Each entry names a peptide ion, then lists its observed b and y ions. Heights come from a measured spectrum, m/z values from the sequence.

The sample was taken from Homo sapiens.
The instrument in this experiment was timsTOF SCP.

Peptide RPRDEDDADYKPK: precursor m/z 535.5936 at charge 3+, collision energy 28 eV
244.166  36 y2
263.148  54 b4²⁺
385.183  39 b6²⁺
442.696  18 b7²⁺
535.324  22 y4
535.729  100 b9²⁺
617.260  39 b10²⁺
650.351  22 y5
681.308  69 b11²⁺
721.388  38 y6
1080.484  35 y9

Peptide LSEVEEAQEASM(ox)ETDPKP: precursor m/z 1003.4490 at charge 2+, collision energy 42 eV
330.166  71 b3
341.218  65 y3
429.234  29 b4
456.245  62 y4
557.293  31 y5
558.277  68 b5
686.336  67 y6
687.320  100 b6
758.357  8 b7
833.371  55 y7
886.415  58 b8
920.403  58 y8
991.440  68 y9
1015.458  52 b9
1086.495  69 b10
1120.483  38 y10

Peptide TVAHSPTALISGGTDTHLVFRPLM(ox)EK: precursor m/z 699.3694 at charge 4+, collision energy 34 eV
383.198  100 b8²⁺
409.219  28 b4
439.740  67 b9²⁺
496.251  37 b5
633.328  14 y5
693.882  82 y11²⁺
694.352  39 b7
751.395  60 y12²⁺
765.389  44 b8
789.429  40 y6
830.430  74 y14²⁺
858.941  60 y15²⁺
878.473  61 b9
880.452  31 b18²⁺
902.457  78 y16²⁺
936.497  29 y7
958.999  28 y17²⁺
991.557  33 b10
1035.566  42 y8
1148.650  22 y9

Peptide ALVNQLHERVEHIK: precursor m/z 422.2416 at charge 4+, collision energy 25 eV
260.197  100 y2
397.256  68 y3
455.759  61 y7²⁺
524.288  13 y8²⁺
526.298  68 y4
580.830  58 y9²⁺
644.860  79 y10²⁺
645.352  74 b11²⁺
701.881  96 y11²⁺
751.415  57 y12²⁺
781.468  56 y6
1160.653  42 y9

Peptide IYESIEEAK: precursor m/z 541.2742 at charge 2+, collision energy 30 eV
218.150  50 y2
277.155  36 b2
347.193  23 y3
406.197  44 b3
476.235  34 y4
493.229  8 b4
589.319  16 y5
676.351  35 y6
805.394  100 y7
968.457  34 y8

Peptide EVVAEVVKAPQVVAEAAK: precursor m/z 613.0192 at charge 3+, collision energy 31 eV
218.150  32 y2
229.118  45 b2
328.187  36 b3
399.224  51 b4
418.230  33 y4
456.761  90 y9²⁺
489.267  40 y5
492.280  28 y10²⁺
511.798  53 b10²⁺
528.266  39 b5
556.327  74 y11²⁺
575.827  17 b11²⁺
588.335  46 y6
605.861  40 y12²⁺
627.335  39 b6
655.396  100 y13²⁺
687.404  48 y7
719.917  57 y14²⁺
755.435  69 y15²⁺
804.970  30 y16²⁺
810.454  37 b16²⁺
815.462  43 y8
912.515  60 y9
983.552  17 y10
1111.647  20 y11

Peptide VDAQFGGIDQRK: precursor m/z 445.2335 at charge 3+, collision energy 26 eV
387.217  41 y7²⁺
431.272  45 y3
460.751  31 y8²⁺
524.780  32 y9²⁺
546.299  39 y4
560.299  50 y10²⁺
617.812  42 y11²⁺
618.288  100 b6
659.383  36 y5
675.310  11 b7
716.405  28 y6
773.426  84 y7
920.495  42 y8

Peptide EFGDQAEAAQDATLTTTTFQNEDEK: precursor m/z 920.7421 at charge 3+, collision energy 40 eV
391.182  54 y3
449.167  87 b4
455.201  47 y7²⁺
505.725  39 y8²⁺
520.225  49 y4
556.249  60 y9²⁺
577.225  41 b5
606.773  44 y10²⁺
634.268  65 y5
648.262  30 b6
657.296  78 y11²⁺
713.838  69 y12²⁺
762.326  35 y6
764.362  43 y13²⁺
777.305  48 b7
848.342  100 b8
909.395  25 y7
919.379  51 b9
921.424  42 y16²⁺
1010.443  61 y8
1047.438  49 b10
1111.490  43 y9
1162.465  25 b11
1212.538  45 y10
1233.502  52 b12
1313.586  19 y11
1334.550  34 b13

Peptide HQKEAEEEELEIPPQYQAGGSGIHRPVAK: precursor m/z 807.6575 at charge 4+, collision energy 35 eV
555.739  78 b9²⁺
676.802  91 b11²⁺
733.344  100 b12²⁺
781.870  98 b13²⁺
881.971  68 y17²⁺
938.513  89 y18²⁺
981.427  46 b8
1223.554  62 b10